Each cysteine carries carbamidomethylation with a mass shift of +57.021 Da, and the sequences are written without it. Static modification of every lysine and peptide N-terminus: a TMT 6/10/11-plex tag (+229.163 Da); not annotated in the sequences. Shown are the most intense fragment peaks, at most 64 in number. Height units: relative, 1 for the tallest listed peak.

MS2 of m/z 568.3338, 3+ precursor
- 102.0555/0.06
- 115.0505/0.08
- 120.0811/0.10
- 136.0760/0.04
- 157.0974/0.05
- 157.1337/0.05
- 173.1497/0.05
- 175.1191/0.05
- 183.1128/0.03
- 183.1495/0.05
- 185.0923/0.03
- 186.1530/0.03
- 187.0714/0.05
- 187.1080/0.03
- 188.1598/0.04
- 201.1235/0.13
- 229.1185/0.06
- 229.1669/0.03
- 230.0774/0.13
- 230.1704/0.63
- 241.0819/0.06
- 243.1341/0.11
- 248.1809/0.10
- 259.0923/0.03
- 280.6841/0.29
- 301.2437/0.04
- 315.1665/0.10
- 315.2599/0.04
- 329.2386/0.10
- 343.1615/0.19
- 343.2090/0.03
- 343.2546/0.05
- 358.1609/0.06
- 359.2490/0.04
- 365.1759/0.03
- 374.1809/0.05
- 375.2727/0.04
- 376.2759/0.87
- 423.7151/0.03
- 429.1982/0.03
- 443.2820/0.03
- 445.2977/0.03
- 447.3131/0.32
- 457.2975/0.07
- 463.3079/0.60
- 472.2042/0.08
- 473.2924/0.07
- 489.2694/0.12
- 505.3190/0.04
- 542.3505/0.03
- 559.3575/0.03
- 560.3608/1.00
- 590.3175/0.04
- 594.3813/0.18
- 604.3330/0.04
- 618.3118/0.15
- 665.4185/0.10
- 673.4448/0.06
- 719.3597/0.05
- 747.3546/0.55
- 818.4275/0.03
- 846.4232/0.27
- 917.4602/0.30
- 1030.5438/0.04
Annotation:
* 376.2759 = y1 +K
* 463.3079 = y2 +S
* 560.3608 = y3 +P
* 280.6841 = y3++
* 673.4448 = y4 +I
* 329.2386 = b1 +V
* 489.2694 = b2 +C
* 618.3118 = b3 +E
* 747.3546 = b4 +E
* 846.4232 = b5 +V
* 917.4602 = b6 +A
* 1030.5438 = b7 +I
* 359.2490 = y1-NH3
* 445.2977 = y2-H2O
* 542.3505 = y3-H2O
* 301.2437 = a1
* 590.3175 = a3
* 719.3597 = a4
* 818.4275 = a5
* 157.0974 = int. PS-CO
* 185.0923 = int. PS
* 201.1235 = int. EV-CO
* 229.1185 = int. EV
* 241.0819 = int. EE-H2O
* 259.0923 = int. EE
* 358.1609 = int. EEV
* 429.1982 = int. EEVA
* 102.0555 = E immonium
* 230.1704 = tag ion
Shortlist:
1. VCEEVAIIPSK, confident
Elemental formula: C70[13C]8H133N15[15N]2O22S
Calculated mass: 1701.9741 Da
Error: +3.2 ppm
Backbone bonds with an ion: 10 of 10
Precursor neutral mass: 1701.980 Da

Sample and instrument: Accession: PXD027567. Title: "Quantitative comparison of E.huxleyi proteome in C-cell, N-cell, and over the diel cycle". The sample is from Emiliania huxleyi. Proteins were digested with trypsin. Setup: Q Exactive HF, HCD.